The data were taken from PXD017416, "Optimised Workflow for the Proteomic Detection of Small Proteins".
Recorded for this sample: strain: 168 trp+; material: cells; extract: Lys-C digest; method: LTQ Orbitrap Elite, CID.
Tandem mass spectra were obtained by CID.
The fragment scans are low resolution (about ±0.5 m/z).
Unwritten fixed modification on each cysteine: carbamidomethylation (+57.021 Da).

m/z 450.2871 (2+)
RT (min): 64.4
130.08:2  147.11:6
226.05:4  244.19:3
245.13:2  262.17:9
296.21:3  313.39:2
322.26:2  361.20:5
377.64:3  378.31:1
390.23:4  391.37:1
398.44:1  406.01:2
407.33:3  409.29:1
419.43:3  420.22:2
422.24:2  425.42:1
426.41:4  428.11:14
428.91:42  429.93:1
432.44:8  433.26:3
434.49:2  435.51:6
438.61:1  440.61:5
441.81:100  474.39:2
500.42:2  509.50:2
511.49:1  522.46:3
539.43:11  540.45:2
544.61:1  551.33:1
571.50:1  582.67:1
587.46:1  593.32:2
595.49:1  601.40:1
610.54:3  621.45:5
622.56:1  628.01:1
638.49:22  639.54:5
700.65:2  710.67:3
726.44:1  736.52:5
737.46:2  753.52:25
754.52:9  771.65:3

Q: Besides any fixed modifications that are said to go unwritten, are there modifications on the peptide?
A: Affirmative: carbamylation on the N-terminus.

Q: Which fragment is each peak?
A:
147.11,y1+
262.17,y2+
361.20,y3+
474.39,y4+
426.41,b3+
539.43,b4+
638.49,b5+
753.52,b6+
244.19,y2-H2O+
296.21,b2-NH3+
522.46,b4-NH3+
621.45,b5-NH3+
736.52,b6-NH3+
610.54,a5+
540.45,b4+ isotope
622.56,b5-NH3+ isotope
639.54,b5+ isotope
737.46,b6-NH3+ isotope
754.52,b6+ isotope

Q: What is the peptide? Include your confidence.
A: {"(carb)-RLILVDK": "85%"}

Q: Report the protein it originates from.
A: Uncharacterized protein YjqA (yjqA, O34593), residues 50 to 56; the same sequence is also encoded elsewhere (other genes: 1).